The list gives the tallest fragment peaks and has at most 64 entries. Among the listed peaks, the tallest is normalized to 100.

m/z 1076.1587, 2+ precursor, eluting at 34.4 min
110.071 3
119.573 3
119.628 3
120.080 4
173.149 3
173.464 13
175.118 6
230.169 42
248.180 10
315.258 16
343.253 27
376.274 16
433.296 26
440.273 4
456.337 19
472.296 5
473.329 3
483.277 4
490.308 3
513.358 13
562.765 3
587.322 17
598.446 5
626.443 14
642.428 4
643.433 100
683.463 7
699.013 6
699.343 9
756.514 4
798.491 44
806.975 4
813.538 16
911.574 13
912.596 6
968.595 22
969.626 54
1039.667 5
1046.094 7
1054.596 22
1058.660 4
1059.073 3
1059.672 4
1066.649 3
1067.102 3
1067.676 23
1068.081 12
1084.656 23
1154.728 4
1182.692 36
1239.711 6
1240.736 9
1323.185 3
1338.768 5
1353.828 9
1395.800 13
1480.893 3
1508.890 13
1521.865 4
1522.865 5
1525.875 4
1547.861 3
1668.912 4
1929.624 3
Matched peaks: y_1 +K(tmt) = 376.274; y_2 +G = 433.296; y_4 +PI = 643.433; y_5 +I = 756.514; y_6 +G = 813.538; y_8 +GV = 969.626; y_9 +N(deam) = 1084.656; y_11 +GV = 1240.736; y_12 +L = 1353.828; y_14 +GD = 1525.875; b_1 +(tmt)-I = 343.253; b_2 +L = 456.337; b_3 +G = 513.358; b_4 +L = 626.443; b_5 +G = 683.463; b_6 +D = 798.491; b_7 +L = 911.574; b_8 +G = 968.595; b_10 +VN(deam) = 1182.692; b_11 +G = 1239.711; b_12 +V = 1338.768; b_13 +G = 1395.800; b_14 +I = 1508.890; a_1 = 315.258; a_4 = 598.446; a_14 = 1480.893; cleaved tag = 230.169
Leading candidate: (tmt)-ILGLGDLGVN(deam)GVGIPIGK(tmt), probability 99%
PTMs: a TMT 6/10/11-plex tag on the N-terminus, deamidation on N10 and a TMT 6/10/11-plex tag on K18 | Calculated mass: 2150.3080 Da | Error: -2.4 ppm | Explained intensity: 72% | Bond coverage: 16 of 17 | Taxon: Chaetomium thermophilum | Measured neutral mass: 2150.303 Da

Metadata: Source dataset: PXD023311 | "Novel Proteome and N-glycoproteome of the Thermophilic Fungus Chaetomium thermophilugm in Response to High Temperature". The sample comes from Thermochaetoides thermophila. The sample: strain: CGMCC 3.17990; material: mycelium; medium: CCM medium; time: 3 days growth; temperature: 30, 50 and 55 °C mixed in one TMT set; fraction: 17. Proteolysis was carried out with trypsin. The mass spectrometer used was Q Exactive Plus, with HCD as the fragmentation method.